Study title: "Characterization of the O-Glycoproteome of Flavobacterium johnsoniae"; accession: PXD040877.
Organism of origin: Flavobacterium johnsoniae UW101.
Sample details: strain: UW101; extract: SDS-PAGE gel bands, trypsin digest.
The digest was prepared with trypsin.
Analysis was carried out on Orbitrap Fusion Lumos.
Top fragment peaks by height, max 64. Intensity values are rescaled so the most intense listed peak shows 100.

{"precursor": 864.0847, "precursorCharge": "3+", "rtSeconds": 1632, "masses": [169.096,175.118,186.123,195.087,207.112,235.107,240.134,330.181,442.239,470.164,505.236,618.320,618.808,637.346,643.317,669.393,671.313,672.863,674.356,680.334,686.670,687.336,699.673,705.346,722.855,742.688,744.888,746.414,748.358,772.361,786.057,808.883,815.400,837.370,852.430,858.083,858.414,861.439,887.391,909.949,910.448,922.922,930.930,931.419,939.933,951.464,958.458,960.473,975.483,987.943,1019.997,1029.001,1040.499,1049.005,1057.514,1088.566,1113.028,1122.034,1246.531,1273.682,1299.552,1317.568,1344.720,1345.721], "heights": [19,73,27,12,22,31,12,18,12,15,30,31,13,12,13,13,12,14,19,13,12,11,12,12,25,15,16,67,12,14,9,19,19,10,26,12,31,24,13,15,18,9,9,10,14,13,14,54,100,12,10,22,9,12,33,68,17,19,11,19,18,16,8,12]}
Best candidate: FSIEGHTDNTGSAK[+57.0215]INDKLSQDR 90%
Mods: carbamidomethylation on K14; Molecular formula: C107H172N34O41; Intensity explained: 75%; Bond coverage: 17 of 22; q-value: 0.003; Protein match: OmpA/MotB domain protein (Fjoh_0697, A5FM39); Protein positions: 408-430; Protein's organism: Flavobacterium johnsoniae
Ion assignments: 175.118 y1, 195.087 GH internal, 207.112 a2, 235.107 b2, 330.181 b3-18, 505.236 y4, 618.320 y5, 637.346 y10^2+, 643.317 a6, 671.313 b6, 672.863 y11^2+, 744.888 y13^2+, 746.414 y6, 748.358 y20^3+, 772.361 b7, 786.057 y21^3+, 852.430 y15^2+, 858.083 p-18^3+, 858.414 p-17^3+, 861.439 y7, 887.391 b8, 909.949 y16^2+, 910.448 y16^2+ isotope, 922.922 b17^2+, 951.464 y17-18^2+, 958.458 y8-17, 960.473 y17^2+, 975.483 y8, 1019.997 y18-18^2+, 1029.001 y18^2+, 1049.005 y19-17^2+, 1057.514 y19^2+, 1088.566 y9, 1113.028 y20-18^2+, 1122.034 y20^2+, 1246.531 b12, 1273.682 y10, 1299.552 b13-18, 1317.568 b13, 1344.720 y11, 1345.721 y11 isotope